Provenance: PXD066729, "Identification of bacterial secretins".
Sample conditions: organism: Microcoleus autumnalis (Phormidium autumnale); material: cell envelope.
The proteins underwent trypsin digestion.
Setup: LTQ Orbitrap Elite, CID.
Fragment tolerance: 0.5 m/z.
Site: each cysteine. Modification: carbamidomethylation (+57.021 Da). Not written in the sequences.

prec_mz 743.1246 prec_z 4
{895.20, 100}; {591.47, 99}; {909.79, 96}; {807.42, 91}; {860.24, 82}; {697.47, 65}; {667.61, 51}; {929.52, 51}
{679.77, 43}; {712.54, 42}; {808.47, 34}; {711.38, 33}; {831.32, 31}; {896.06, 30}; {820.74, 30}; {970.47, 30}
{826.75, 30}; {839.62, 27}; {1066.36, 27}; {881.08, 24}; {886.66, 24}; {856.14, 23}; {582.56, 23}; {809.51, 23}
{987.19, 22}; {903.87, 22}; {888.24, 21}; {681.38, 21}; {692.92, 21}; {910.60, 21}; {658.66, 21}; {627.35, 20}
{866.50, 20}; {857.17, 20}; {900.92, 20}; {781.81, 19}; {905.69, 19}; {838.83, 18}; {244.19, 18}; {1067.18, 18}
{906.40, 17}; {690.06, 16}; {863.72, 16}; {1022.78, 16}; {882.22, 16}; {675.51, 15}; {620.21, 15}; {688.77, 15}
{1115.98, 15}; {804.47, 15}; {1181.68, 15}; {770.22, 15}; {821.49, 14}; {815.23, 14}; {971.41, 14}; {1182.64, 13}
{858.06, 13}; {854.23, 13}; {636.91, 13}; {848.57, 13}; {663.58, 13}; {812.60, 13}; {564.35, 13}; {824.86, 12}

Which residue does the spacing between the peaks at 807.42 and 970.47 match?
The gap equals 163.05 and corresponds to tyrosine (Y), which has a residue mass of 163.06.

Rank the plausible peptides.
AIAHSFLVSADM[+15.9949]AHAIHPNYPSLHEPK (0.98)

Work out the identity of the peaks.
244.19 is y2, 807.42 is y7, 970.47 is y8, 1181.68 is y10, 591.47 is y10(2+), 856.14 is y15(2+), 929.52 is y16(2+), 620.21 is y16(3+), 987.19 is y17(2+), 1022.78 is y18(2+), 711.38 is y19(3+), 1115.98 is y20(2+), 905.69 is y24(3+), 627.35 is b6, 839.62 is b8, 770.22 is b15(2+), 826.75 is b16(2+), 895.20 is b17(2+), 667.61 is b19(3+), 909.79 is b25(3+), 820.74 is y14(2+) or b23(3+), 808.47 is y7 M+1, 971.41 is y8 M+1, 1182.64 is y10 M+1